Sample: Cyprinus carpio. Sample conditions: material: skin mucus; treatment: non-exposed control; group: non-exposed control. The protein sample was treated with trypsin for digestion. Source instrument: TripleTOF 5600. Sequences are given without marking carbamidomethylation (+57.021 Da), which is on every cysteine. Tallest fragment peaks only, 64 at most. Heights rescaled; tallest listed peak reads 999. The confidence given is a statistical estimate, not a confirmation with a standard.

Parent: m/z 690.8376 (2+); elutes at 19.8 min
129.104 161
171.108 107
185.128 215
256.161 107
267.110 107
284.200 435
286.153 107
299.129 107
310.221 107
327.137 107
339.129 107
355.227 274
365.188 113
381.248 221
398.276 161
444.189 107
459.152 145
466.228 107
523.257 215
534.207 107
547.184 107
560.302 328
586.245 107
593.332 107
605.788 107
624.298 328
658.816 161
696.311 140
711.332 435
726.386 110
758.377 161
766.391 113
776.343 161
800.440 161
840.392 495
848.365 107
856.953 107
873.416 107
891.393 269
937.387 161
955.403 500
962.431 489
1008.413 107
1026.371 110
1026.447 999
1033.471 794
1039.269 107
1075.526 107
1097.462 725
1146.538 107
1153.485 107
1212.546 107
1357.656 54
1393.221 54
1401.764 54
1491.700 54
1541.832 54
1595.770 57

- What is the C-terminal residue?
  Lysine, symbol K.

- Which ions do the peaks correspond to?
  1026.45,y10
1097.46,y11
955.40,y9
840.39,y8
284.20,b3
711.33,y7
560.30,y6-CH4SO
624.30,y6
355.23,b4
185.13,internal LA
523.26,y5
937.39,y9-H2O
365.19,y3
466.23,y4
605.79,y12++
1008.41,y10-H2O

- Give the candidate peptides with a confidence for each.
  GILAADESTGTM[+15.9949]AK
Posterior probability: 0.99

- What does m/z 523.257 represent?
  m/z 523.257 is due to y5, that is, the last 5 residues (GTMAK), charge 1+.